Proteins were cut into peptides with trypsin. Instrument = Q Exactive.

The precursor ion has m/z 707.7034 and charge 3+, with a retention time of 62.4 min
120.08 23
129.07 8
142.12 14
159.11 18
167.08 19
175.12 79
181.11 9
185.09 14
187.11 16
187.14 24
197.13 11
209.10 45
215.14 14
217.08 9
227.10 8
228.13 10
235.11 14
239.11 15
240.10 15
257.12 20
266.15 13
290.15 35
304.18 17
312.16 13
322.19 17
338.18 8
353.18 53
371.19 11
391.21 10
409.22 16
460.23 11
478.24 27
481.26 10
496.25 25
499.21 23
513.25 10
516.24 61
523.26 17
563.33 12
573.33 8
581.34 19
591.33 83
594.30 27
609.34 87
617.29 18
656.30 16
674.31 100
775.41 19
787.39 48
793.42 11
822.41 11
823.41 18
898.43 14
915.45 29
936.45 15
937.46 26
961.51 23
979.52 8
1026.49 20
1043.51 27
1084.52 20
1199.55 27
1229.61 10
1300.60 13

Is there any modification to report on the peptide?
No.

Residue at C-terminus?
Arginine, i.e. R.

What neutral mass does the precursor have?
2120.088 Da, the result of (m/z minus 1.00728) times 3.

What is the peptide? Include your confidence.
* HALSSIPSVSVQQLGTPEDR (prob. 0.99)

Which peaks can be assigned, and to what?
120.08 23 ?
129.07 8 ?
142.12 14 ?
159.11 18 internal SV-CO
167.08 19 internal PS-H2O
175.12 79 y1
181.11 9 a2
185.09 14 internal PS
187.11 16 internal SV
187.14 24 ?
197.13 11 ?
209.10 45 b2
215.14 14 ?
217.08 9 ?
227.10 8 internal PE
228.13 10 internal VQ
235.11 14 ?
239.11 15 ?
240.10 15 ?
257.12 20 internal QQ
266.15 13 ?
290.15 35 y2
304.18 17 b3-H2O
312.16 13 ?
322.19 17 b3
338.18 8 ?
353.18 53 ?
371.19 11 internal PSVS
391.21 10 b4-H2O
409.22 16 b4
460.23 11 ?
478.24 27 b5-H2O
481.26 10 b10-H2O(2+)
496.25 25 b5
499.21 23 y4-NH3
513.25 10 y9-H2O(2+)
516.24 61 y4
523.26 17 ?
563.33 12 ?
573.33 8 ?
581.34 19 a6
591.33 83 b6-H2O
594.30 27 ?
609.34 87 b6
617.29 18 y5
656.30 16 y6-H2O
674.31 100 y6
775.41 19 b8-H2O
787.39 48 y7
793.42 11 b8
822.41 11 ?
823.41 18 ?
898.43 14 y8-NH3
915.45 29 y8
936.45 15 ?
937.46 26 ?
961.51 23 b10-H2O
979.52 8 b10
1026.49 20 y9-NH3
1043.51 27 y9
1084.52 20 ?
1199.55 27 ?
1229.61 10 y11
1300.60 13 ?
Apparently also in the isolation window: ITDFNDLAANYR/2 at m/z 706.85, with b2 215.14, y2 338.18, y4 523.26, y5 594.30, y7 822.41, y8 936.45